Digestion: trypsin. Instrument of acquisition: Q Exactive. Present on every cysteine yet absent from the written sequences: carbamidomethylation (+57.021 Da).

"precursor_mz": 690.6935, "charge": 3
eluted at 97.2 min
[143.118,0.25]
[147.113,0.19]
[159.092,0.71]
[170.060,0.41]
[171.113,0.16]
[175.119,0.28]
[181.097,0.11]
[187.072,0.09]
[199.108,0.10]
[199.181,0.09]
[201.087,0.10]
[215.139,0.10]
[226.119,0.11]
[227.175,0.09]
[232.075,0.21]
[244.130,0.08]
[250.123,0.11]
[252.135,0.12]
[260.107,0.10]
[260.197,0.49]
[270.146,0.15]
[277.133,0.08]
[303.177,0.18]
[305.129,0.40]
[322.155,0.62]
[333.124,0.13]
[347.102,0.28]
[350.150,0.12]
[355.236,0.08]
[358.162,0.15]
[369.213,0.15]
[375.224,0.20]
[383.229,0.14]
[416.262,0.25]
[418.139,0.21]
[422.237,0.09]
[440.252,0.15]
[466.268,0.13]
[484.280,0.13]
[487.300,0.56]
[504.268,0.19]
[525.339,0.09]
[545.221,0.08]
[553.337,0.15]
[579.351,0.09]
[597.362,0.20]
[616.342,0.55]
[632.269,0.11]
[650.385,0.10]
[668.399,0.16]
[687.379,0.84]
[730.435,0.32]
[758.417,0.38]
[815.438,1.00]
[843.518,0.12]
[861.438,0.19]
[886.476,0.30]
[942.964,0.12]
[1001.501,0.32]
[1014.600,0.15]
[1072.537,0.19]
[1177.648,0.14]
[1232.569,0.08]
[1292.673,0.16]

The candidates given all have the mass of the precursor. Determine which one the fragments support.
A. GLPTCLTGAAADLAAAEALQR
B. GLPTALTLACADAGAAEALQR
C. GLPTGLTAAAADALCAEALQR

The answer is B. The number of matched b and y ions is 9 for A, 16 for B and 8 for C.

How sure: very strong, 99%
Peak labels: 143.12 = a2, 171.11 = b2, 175.12 = y1, 181.10 = int PT-H2O, 187.07 = int AD, 199.11 = int PT, 201.09 = int AE, 215.14 = int LT, 232.08 = int AC, 252.14 = int PTA-H2O, 270.15 = int PTA, 303.18 = y2, 347.10 = int CAD, 369.21 = b4, 383.23 = int LPTA, 416.26 = y3, 418.14 = int ACAD, 422.24 = b5-H2O, 440.25 = b5, 484.28 = int PTALT, 487.30 = y4, 525.34 = a6, 553.34 = b6, 597.36 = int PTALTL, 616.34 = y5, 687.38 = y6, 758.42 = y7, 815.44 = y8, 886.48 = y9, 1001.50 = y10, 1072.54 = y11, 1232.57 = y12
Apparently also in the isolation window: WYADDKDYGNLLLEDLK, charge 3, m/z 691.00; its peaks: 147.11 = y1, 260.20 = y2, 350.15 = b2, 375.22 = y3, 504.27 = y4, 730.44 = y6, 843.52 = y7, 1177.65 = y10, 1292.67 = y11